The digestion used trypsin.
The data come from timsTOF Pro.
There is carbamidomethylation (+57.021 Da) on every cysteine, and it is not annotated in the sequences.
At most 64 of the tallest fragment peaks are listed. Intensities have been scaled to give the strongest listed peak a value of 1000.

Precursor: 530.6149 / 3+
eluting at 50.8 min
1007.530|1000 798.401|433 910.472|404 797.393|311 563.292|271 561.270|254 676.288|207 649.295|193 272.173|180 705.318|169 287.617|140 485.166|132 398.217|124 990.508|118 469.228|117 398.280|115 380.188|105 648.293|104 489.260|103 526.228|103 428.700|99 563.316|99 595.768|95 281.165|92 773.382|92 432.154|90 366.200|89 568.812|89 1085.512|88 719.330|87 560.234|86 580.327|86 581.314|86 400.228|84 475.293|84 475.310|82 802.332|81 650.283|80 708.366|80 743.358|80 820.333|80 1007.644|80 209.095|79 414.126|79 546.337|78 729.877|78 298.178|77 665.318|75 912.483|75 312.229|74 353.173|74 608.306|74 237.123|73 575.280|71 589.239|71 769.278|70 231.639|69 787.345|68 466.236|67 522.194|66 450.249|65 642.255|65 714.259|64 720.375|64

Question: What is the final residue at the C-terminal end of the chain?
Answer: Arginine (R)

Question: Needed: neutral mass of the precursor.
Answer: 1588.823 Da, where the mass equals 3 times (m/z − 1.00728).

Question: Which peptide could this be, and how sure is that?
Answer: {"LEPDKPLSFYQPR": 0.99}

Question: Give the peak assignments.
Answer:
- y2, 272.173
- y3, 400.228
- y4, 563.292
- y6, 797.393
- y7, 910.472
- y8, 1007.530
- b12^2, 708.366
- y8-NH3, 990.508
- y12-H2O^2, 729.877
- internal PLS, 298.178
- internal SFYQ, 526.228
- internal PLSFY, 608.306

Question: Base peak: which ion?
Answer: m/z 1007.530: y8, the last 8 residues (PLSFYQPR), charge 1+.

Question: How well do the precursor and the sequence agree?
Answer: That is an error of -1.3 ppm, since the calculated m/z is 530.6156.

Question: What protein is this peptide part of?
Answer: Complement C3-like (LOC116042833, A0A8C9X3F2, Sander lucioperca), residues 563 to 575.

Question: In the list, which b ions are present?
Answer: b12.